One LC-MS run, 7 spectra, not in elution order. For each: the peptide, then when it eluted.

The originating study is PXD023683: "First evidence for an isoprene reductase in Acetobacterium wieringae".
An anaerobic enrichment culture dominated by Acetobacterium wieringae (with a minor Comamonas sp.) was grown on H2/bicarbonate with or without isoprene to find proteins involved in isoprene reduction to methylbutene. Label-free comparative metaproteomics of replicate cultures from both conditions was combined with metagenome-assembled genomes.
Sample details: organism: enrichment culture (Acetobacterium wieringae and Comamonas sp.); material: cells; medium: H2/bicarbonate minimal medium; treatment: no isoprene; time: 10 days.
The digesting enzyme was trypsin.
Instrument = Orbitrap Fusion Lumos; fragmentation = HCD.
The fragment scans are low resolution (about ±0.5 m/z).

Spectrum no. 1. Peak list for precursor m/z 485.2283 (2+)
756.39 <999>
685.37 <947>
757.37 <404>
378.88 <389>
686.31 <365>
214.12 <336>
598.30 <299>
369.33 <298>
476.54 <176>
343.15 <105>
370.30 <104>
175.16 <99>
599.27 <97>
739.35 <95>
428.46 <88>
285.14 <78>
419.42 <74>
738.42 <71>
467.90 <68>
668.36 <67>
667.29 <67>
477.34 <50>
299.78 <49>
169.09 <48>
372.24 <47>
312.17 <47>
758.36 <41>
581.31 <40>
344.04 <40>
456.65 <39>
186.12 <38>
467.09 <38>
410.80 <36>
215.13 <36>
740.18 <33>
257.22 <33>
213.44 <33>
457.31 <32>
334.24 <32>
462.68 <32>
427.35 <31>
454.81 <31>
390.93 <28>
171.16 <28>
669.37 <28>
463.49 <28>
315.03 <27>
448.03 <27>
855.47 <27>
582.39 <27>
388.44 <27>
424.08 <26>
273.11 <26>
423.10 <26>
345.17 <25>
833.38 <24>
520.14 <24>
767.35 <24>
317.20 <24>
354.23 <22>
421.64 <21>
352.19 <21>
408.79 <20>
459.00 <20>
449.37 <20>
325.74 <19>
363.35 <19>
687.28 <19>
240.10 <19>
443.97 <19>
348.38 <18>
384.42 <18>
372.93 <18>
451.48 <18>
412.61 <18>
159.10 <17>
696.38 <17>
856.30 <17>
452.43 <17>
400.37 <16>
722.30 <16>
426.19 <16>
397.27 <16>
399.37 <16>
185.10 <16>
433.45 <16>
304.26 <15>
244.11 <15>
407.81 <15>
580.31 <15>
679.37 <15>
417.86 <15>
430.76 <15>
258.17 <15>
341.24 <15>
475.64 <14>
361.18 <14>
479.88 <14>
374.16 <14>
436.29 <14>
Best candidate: GGVASNDGHR
Match probability: 99%
Matched peaks: 175.16 y1; 186.12 a3; 214.12 b3; 257.22 a4; 285.14 b4; 312.17 y2; 343.15 y6++; 352.19 y3-NH3; 354.23 b5-H2O; 369.33 y3; 370.30 y3 M+1; 372.24 b5; 378.88 y7++; 428.46 y8++; 476.54 precursor-H2O++; 581.31 y5-NH3; 598.30 y5; 599.27 y5 M+1; 667.29 y6-H2O; 668.36 y6-NH3; 669.37 y6-NH3 M+1; 685.37 y6; 686.31 y6 M+1; 738.42 y7-H2O; 739.35 y7-NH3; 740.18 y7-NH3 M+1; 756.39 y7; 757.37 y7 M+1; 767.35 a9; 855.47 y8; 856.30 y8 M+1
RT (min): 17.9

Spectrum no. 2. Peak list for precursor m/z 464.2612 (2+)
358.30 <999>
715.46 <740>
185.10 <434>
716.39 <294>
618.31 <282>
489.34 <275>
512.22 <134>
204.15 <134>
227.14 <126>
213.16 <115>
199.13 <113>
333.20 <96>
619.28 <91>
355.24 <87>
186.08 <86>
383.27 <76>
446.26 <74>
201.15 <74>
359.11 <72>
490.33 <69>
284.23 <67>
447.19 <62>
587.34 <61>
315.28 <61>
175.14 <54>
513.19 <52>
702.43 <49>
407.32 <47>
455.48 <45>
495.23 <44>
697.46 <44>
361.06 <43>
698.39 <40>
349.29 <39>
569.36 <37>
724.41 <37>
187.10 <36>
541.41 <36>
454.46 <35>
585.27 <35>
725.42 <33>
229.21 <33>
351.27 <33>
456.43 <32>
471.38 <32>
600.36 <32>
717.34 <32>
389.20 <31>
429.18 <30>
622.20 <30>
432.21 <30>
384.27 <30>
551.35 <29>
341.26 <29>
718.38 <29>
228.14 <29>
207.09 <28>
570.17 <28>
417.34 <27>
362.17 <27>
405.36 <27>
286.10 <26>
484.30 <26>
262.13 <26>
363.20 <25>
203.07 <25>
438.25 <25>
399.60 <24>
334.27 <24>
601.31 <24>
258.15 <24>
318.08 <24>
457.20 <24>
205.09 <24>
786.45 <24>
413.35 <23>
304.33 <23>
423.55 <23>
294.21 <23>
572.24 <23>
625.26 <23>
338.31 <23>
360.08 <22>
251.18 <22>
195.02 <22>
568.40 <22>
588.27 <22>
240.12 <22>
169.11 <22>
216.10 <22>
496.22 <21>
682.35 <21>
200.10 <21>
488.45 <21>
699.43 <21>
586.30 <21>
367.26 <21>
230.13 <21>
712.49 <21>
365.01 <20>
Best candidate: LVPEGVEGK
Match probability: 99%
Matched peaks: 185.10 a2; 204.15 y2; 213.16 b2; 333.20 y3; 358.30 y7++; 489.34 y5; 490.33 y5 M+1; 600.36 y6-H2O; 618.31 y6; 619.28 y6 M+1; 715.46 y7; 716.39 y7 M+1; 724.41 b7
RT (min): 25.6

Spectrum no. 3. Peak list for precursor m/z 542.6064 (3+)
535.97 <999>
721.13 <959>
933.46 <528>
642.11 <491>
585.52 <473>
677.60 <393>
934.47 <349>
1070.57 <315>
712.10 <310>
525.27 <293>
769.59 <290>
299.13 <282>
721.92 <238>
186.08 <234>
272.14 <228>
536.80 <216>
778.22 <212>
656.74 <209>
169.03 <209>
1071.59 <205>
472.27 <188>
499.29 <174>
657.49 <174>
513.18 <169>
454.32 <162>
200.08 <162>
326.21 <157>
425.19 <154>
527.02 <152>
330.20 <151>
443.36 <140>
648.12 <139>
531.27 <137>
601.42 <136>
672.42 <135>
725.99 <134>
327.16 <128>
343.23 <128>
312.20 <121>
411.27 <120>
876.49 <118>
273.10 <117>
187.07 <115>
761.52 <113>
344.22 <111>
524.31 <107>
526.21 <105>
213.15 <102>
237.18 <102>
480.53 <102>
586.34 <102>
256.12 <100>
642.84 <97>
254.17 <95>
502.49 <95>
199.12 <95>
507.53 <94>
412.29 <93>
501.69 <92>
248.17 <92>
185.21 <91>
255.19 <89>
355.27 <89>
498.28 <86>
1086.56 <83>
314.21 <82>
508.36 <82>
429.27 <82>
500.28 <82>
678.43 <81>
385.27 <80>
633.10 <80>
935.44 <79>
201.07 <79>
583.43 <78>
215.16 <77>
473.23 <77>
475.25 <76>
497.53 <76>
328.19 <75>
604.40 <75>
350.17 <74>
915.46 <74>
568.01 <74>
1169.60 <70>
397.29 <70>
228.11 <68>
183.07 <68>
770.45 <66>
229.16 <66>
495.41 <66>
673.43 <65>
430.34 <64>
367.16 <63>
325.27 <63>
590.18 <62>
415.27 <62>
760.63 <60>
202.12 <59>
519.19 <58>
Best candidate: ANSAIVHGGFAESHTK
Match probability: 99%
Matched peaks: 169.03 b2-NH3; 186.08 b2; 248.17 y2; 256.12 b3-NH3; 326.21 b4-H2O; 385.27 y3; 472.27 y4; 473.23 y4 M+1; 513.18 b11++ or y15-H2O+++; 519.19 y15+++; 535.97 y10++; 583.43 y5-H2O; 585.52 y11++; 601.42 y5; 642.11 y12++; 672.42 y6; 673.43 y6 M+1; 677.60 y13++; 712.10 y14-H2O++; 721.13 y14++; 778.22 y15++; 876.49 y8; 915.46 y9-H2O; 933.46 y9; 934.47 y9 M+1; 1070.57 y10; 1071.59 y10 M+1; 1169.60 y11
RT (min): 24.5

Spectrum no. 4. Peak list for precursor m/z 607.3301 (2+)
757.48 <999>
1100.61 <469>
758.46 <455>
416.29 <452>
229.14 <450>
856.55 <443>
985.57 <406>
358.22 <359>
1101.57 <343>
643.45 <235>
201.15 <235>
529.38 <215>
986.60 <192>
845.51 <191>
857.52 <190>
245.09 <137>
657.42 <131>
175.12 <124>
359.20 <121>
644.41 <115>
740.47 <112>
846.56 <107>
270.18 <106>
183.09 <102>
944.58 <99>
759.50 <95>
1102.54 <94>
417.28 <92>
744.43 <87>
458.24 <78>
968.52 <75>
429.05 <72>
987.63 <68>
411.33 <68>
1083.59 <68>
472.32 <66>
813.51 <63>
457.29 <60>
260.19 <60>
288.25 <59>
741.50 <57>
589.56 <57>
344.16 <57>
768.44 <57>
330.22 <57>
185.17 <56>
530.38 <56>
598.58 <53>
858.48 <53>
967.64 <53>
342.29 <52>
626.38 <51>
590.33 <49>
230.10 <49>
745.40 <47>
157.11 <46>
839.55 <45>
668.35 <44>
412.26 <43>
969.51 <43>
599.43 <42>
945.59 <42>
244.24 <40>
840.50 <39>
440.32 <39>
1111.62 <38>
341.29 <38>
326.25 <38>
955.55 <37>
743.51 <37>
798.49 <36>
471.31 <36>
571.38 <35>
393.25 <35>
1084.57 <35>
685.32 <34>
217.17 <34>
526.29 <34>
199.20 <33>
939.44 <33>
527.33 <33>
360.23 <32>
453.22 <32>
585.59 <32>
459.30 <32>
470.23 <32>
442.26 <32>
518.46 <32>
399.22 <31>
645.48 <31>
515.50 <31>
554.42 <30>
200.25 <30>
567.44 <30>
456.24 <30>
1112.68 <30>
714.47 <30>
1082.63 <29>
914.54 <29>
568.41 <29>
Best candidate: IDEVNNLGAIR
Match probability: 99%
Matched peaks: 157.11 y1-H2O; 175.12 y1; 201.15 a2; 229.14 b2; 270.18 y2-H2O; 288.25 y2; 330.22 a3; 341.29 y3-H2O; 342.29 y3-NH3; 358.22 b3; 416.29 y4; 417.28 y4 M+1; 457.29 b4; 529.38 y5; 530.38 y5 M+1; 571.38 b5; 626.38 y6-NH3; 643.45 y6; 644.41 y6 M+1; 668.35 b6-NH3; 685.32 b6; 740.47 y7-NH3; 741.50 y7-NH3 M+1; 757.48 y7; 758.46 y7 M+1; 798.49 b7; 839.55 y8-NH3; 856.55 y8; 857.52 y8 M+1; 967.64 y9-H2O; 968.52 y9-NH3; 969.51 y9-NH3 M+1; 985.57 y9; 986.60 y9 M+1; 1082.63 y10-H2O; 1083.59 y10-NH3; 1084.57 y10-NH3 M+1; 1100.61 y10; 1101.57 y10 M+1
RT (min): 30.5

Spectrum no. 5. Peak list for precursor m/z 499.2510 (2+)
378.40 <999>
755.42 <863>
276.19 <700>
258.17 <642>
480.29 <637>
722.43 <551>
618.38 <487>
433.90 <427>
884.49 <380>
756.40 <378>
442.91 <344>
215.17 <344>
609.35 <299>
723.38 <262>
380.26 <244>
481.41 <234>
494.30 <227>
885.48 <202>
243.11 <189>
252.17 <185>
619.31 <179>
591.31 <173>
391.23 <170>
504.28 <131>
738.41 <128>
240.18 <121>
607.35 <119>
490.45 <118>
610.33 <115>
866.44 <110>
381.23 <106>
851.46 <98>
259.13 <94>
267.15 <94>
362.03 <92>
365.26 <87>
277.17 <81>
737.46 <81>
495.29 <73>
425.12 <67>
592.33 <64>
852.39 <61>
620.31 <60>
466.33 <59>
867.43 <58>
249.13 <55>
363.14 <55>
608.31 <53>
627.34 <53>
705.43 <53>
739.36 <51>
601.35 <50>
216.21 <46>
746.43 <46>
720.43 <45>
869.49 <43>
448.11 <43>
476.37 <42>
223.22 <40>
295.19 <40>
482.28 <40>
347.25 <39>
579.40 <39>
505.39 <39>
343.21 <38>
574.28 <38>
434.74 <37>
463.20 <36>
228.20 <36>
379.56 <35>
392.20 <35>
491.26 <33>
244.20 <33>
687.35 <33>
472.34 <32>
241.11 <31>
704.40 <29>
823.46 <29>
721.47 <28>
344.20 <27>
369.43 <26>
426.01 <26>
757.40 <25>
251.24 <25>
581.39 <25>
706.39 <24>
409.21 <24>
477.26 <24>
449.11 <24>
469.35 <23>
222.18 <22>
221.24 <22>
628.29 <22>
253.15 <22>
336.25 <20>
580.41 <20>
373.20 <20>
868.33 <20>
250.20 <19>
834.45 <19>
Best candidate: IEHNIDEK
Match probability: 99%
Matched peaks: 215.17 a2; 243.11 b2; 258.17 y2-H2O; 276.19 y2; 373.20 y3-H2O; 378.40 y6++; 380.26 b3; 391.23 y3; 392.20 y3 M+1; 442.91 y7++; 476.37 b4-H2O; 490.45 precursor-H2O++; 494.30 b4; 495.29 b4 M+1; 504.28 y4; 505.39 y4 M+1; 601.35 y5-NH3; 607.35 b5; 608.31 b5 M+1; 618.38 y5; 619.31 y5 M+1; 704.40 b6-H2O; 705.43 b6-NH3; 706.39 b6-NH3 M+1; 722.43 b6; 723.38 b6 M+1; 738.41 y6-NH3; 739.36 y6-NH3 M+1; 755.42 y6; 756.40 y6 M+1; 834.45 b7-NH3; 851.46 b7; 852.39 b7 M+1; 866.44 y7-H2O; 884.49 y7; 885.48 y7 M+1
RT (min): 20.7

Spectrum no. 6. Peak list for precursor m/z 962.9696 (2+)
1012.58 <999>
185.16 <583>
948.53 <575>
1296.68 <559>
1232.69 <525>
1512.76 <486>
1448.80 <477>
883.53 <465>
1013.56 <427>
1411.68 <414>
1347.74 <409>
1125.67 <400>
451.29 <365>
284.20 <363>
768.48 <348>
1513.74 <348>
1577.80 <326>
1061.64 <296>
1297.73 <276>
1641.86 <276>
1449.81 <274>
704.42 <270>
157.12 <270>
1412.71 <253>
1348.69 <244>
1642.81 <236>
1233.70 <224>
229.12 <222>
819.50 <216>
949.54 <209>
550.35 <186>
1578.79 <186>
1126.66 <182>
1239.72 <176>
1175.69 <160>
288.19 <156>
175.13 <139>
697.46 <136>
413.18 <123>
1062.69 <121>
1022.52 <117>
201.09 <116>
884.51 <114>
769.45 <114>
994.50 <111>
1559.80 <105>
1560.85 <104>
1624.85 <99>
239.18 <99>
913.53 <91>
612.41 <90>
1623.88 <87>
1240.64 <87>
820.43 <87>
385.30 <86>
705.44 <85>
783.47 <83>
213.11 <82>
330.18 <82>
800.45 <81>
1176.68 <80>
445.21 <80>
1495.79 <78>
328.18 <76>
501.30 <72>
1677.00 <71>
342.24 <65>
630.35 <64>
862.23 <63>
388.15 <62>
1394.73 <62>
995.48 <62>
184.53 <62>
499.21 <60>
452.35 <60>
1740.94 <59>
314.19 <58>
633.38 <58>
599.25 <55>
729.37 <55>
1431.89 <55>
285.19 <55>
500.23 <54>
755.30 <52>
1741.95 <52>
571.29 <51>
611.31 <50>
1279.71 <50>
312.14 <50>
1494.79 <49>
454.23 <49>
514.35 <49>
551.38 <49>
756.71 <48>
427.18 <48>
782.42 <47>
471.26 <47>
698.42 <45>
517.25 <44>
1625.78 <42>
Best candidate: ALVETDGNIEDAM[+15.9949]VYLR
Match probability: 99%
Matched peaks: 157.12 y1-H2O or a2; 175.13 y1; 185.16 b2; 284.20 b3; 288.19 y2; 385.30 a4; 413.18 b4; 451.29 y3; 452.35 y3 M+1; 514.35 b5; 550.35 y4; 551.38 y4 M+1; 611.31 b6-H2O; 697.46 y5; 698.42 y5 M+1; 768.48 y6; 769.45 y6 M+1; 782.42 b8-H2O; 783.47 b8-NH3; 800.45 b8; 883.53 y7; 884.51 y7 M+1; 913.53 b9; 994.50 y8-H2O; 1012.58 y8; 1013.56 y8 M+1; 1125.67 y9; 1126.66 y9 M+1; 1239.72 y10; 1240.64 y10 M+1; 1279.71 y11-NH3; 1296.68 y11; 1297.73 y11 M+1; 1394.73 y12-NH3; 1411.68 y12; 1412.71 y12 M+1; 1494.79 y13-H2O; 1495.79 y13-NH3; 1512.76 y13; 1513.74 y13 M+1; 1623.88 y14-H2O; 1624.85 y14-NH3; 1625.78 y14-NH3 M+1; 1641.86 y14; 1642.81 y14 M+1; 1740.94 y15; 1741.95 y15 M+1
RT (min): 35.2

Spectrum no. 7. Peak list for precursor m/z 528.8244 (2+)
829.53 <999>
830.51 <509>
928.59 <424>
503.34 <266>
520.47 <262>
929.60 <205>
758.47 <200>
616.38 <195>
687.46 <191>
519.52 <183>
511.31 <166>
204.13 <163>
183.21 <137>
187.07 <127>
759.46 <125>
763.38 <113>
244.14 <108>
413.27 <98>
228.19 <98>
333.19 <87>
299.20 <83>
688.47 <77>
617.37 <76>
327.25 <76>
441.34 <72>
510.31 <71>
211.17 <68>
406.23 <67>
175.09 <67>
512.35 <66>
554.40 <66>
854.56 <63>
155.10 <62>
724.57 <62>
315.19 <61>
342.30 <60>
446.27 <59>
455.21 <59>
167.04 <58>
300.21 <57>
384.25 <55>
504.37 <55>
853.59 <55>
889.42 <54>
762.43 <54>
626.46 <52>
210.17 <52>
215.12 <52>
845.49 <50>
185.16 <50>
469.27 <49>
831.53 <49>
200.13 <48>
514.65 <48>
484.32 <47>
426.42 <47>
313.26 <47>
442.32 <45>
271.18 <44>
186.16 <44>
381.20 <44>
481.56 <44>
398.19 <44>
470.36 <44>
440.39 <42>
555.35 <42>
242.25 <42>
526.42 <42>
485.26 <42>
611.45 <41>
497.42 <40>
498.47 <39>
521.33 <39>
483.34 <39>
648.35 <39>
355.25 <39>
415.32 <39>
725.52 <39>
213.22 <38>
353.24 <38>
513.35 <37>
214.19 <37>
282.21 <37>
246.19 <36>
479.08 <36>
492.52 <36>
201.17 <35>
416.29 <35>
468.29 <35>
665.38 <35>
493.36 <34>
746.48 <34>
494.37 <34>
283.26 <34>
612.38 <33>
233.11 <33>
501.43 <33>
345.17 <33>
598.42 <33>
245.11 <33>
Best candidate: KVAAAIGLEGK
Match probability: 99%
Matched peaks: 187.07 y2-NH3; 204.13 y2; 210.17 b2-H2O; 211.17 b2-NH3; 228.19 b2; 282.21 b3-NH3; 299.20 b3; 315.19 y3-H2O; 333.19 y3; 342.30 a4; 353.24 b4-NH3; 413.27 a5; 441.34 b5; 446.27 y4; 503.34 y5; 504.37 y5 M+1; 554.40 b6; 598.42 y6-H2O; 611.45 b7; 616.38 y6; 617.37 y6 M+1; 687.46 y7; 688.47 y7 M+1; 724.57 b8; 758.47 y8; 759.46 y8 M+1; 829.53 y9; 830.51 y9 M+1; 853.59 b9; 928.59 y10; 929.60 y10 M+1
RT (min): 26.4